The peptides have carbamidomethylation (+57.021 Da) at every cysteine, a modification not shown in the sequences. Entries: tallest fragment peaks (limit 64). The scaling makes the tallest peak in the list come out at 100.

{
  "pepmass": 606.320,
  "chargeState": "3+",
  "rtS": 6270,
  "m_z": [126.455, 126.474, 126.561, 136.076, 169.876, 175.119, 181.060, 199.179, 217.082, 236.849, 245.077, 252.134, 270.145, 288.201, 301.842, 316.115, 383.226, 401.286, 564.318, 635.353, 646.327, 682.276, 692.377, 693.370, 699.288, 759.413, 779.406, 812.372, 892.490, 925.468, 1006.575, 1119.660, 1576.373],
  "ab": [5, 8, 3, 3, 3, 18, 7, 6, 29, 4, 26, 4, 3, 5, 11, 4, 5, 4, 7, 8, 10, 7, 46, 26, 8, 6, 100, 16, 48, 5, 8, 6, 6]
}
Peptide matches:
1) DEANPTALLLSGAM(diox)LLR 0.90
Mods: dioxidation on M14; Cleavages seen: 12 of 16; Neutral mass: 1815.938 Da
Matched peaks:
mz,ion
175.119,y1
288.201,y2
401.286,y3
564.318,y4
635.353,y5
692.377,y6
779.406,y7
892.490,y8
245.077,b2
316.115,b3
699.288,b7
812.372,b8
925.468,b9
682.276,b7-NH3
217.082,a2
252.134,internal PTA-H2O
270.145,internal PTA
383.226,internal PTAL

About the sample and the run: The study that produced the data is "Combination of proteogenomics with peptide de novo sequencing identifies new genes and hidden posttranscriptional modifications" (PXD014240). In terms of species, the sample is from Sordaria macrospora. Experimental condition: strain: R19027 (wild type); genotype: wild type; genome: PRJNA391581; material: mycelium; time: 7 days; medium: BMM liquid medium; method: trypsin digestion, pH 8. Protein digestion was performed with trypsin.